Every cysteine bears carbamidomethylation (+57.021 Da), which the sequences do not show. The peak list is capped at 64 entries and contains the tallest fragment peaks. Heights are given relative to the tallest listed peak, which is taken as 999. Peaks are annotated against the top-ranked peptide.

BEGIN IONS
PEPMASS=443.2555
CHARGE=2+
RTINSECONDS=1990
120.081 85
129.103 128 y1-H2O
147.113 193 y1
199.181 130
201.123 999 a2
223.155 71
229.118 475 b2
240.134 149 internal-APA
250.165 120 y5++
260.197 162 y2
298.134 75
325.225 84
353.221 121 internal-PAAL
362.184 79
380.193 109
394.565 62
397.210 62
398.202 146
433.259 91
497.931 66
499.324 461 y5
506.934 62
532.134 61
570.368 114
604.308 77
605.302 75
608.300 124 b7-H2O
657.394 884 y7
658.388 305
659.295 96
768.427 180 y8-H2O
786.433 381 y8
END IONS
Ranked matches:
1) VESAPAALK, probability 99%
Mods: none; Calculated mass: 884.4967 Da; Error: -0.3 ppm; Explained intensity: 70%; Bonds covered: 5 of 8; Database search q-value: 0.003; Protein's organism: Escherichia coli; Precursor neutral mass: 884.496 Da; Stretches of unproven order: S3-A4, P5-A7

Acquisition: Organisms in this study: Escherichia coli and Saccharomyces cerevisiae. Sample conditions: material: recombinant Trx-Pol32 RBM (aa 248-264) fusion protein expressed in E. coli; treatment: in vitro kinase reaction with TAP-tagged Rim11. The digesting enzyme was trypsin. MS instrument: Orbitrap Exploris 480 | fragmentation: HCD.